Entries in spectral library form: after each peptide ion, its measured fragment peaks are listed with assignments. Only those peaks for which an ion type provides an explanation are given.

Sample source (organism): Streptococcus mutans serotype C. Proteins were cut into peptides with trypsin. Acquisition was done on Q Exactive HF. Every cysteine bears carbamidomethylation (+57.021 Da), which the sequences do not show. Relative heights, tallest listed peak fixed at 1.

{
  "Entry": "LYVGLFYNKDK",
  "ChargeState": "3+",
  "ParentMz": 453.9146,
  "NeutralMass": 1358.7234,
  "peakList": {"120.08": [0.83, "imm(F)"],"129.10": [0.50, "y1-18"],"130.09": [0.13, "y1-17"],"136.08": [1.00, "imm(Y)"],"147.11": [0.12, "y1"],"243.14": [0.04, "NK internal"],"249.16": [0.23, "a2"],"262.14": [0.04, "y2"],"270.18": [0.03, "VGL internal"],"277.15": [0.06, "b2"],"311.14": [0.03, "FY internal"],"504.28": [0.04, "y4"],"521.24": [0.03, "YNKD internal"],"667.34": [0.15, "y5"],"814.40": [0.16, "y6"],"984.51": [0.11, "y8"]}
}
P(correct): 99%

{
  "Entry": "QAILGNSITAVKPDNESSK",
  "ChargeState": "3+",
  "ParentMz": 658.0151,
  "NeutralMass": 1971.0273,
  "peakList": {"147.11": [0.05, "y1"],"172.11": [0.20, "a2"],"182.09": [0.20, "b2-18"],"200.10": [0.24, "b2"],"234.14": [0.06, "y2"],"259.10": [0.08, "GNS internal"],"296.16": [0.09, "b3-17"],"313.19": [0.19, "b3"],"321.18": [0.06, "y3"],"372.19": [0.07, "LGNS internal"],"564.26": [0.17, "y5"],"666.36": [0.06, "b7-18"],"758.33": [0.07, "y7-18"],"773.88": [0.09, "y15^2"],"776.34": [1.00, "y7"],"904.44": [0.35, "y8"],"951.52": [0.07, "b10-18"],"1003.50": [0.21, "y9"],"1074.53": [0.19, "y10"],"1175.59": [0.50, "y11"]}
}
P(correct): 99%